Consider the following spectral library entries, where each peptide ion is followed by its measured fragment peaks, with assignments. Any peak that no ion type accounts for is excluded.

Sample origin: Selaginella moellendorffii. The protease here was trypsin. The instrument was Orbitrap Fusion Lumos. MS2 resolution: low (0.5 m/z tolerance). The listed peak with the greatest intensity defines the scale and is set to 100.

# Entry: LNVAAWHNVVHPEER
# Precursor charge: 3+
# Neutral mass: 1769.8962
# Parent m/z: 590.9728
       mz    height Annotation
=============================
   228.14         6        b2
   503.54         5      b9++
   515.46        26    y13+++
   530.38        23        y4
   531.46         8 y4 isotope
   558.77        18      y9++
   621.53        17     b11++
   652.08        33     y10++
   667.44        12        y5
   687.59        36     y11++
   723.27       100     y12++
   734.80        14     b13++
   766.56         6        y6
   772.74        63     y13++
   829.73        13     y14++
$$$$
Confidence: 0.99

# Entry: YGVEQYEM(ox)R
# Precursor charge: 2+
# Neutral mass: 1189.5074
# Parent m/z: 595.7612
       mz    height Annotation
=============================
   221.18        13        b2
   322.24        14        y2
   421.36         8        a4
   449.34        22        b4
   451.28        27        y3
   559.39         9    b5-H2O
   560.49        33    b5-NH3
   577.47        71        b5
   586.89        61 parent-H2O++
   614.39        59        y4
   615.46        15 y4 isotope
   740.48        15        b6
   742.53        73        y5
   743.47        44 y5 isotope
   869.54         9        b7
   871.59       100        y6
   872.55        35 y6 isotope
  1027.68        17        y8
  1028.78        11 y8 isotope
$$$$
Confidence: 0.99

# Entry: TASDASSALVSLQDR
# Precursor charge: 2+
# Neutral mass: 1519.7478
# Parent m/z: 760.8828
       mz    height Annotation
=============================
   531.50        17        y4
   618.44       100        y5
   619.49        20 y5 isotope
   673.48        16    b8-H2O
   675.21        17     y13++
   691.56        11        b8
   717.60        39        y6
   718.58        11 y6 isotope
   751.81        92 parent-H2O++
   830.65        33        y7
   831.78        13 y7 isotope
   885.62        35   b10-H2O
   901.80        18        y8
   903.67        42       b10
   904.81        13 b10 isotope
   988.80        24        y9
  1075.82        23       y10
  1085.81        12   b12-H2O
$$$$
Confidence: 0.99